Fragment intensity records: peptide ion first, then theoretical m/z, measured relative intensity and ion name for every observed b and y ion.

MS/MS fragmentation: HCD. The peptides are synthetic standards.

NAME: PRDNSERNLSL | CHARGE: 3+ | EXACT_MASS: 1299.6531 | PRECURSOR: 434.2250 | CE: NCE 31
mz;rel_int;ion
132.102;24;y1
219.134;11;y2
242.119;1;b4++
254.161;5;b2
369.188;5;b3
428.207;22;b7++
483.231;6;b4
485.228;100;b8++
541.771;25;b9++
570.263;6;b5
585.286;23;b10++
602.362;2;y5
699.306;5;b6

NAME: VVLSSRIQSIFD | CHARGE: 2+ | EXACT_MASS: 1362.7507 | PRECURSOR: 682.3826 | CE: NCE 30
mz;rel_int;ion
134.045;3;y1
199.144;69;b2
281.113;100;y2
312.228;10;b3
394.197;2;y3
399.260;2;b4
442.272;4;b8++
481.229;2;y4
485.788;12;b9++
486.292;4;b5
609.288;2;y5
642.393;8;b6
755.477;8;b7
878.473;3;y7
883.536;27;b8
965.505;10;y8
970.568;36;b9
1052.537;34;y9
1083.652;72;b10
1165.621;62;y10
1230.720;2;b11
1264.690;4;y11

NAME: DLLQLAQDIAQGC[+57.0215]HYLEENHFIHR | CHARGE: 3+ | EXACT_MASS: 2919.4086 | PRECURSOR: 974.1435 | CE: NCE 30
mz;rel_int;ion
175.119;20;y1
229.118;76;b2
312.178;16;y2
342.202;41;b3
425.262;7;y3
470.261;32;b4
572.330;7;y4
583.345;15;b5
823.432;8;y6
856.392;30;y13++
920.421;5;y14++
955.939;56;y15++
1012.481;34;y16++
1069.995;40;y17++
1081.517;15;y8
1134.024;40;y18++
1169.543;100;y19++
1194.601;8;y9
1226.085;63;y20++
1290.114;15;y21++
1494.724;6;y11

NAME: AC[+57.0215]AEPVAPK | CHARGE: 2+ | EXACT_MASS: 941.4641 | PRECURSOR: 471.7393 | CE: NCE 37
mz;rel_int;ion
147.113;14;y1
232.075;44;b2
244.166;100;y2
256.166;3;y5++
303.112;10;b3
315.203;45;y3
414.271;4;y4
436.221;2;y8++
511.324;55;y5
628.276;2;b6
640.366;11;y6
711.404;31;y7

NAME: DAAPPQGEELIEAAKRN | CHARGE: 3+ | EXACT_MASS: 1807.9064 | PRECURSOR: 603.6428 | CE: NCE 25
mz;rel_int;ion
187.071;24;b2
258.108;15;b3
727.884;26;y13++
776.410;100;y14++
811.928;9;y15++

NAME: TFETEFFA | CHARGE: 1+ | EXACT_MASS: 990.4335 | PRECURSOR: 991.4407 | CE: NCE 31
mz;rel_int;ion
237.123;22;y2
249.123;94;b2
378.166;100;b3
479.214;39;b4
608.256;42;b5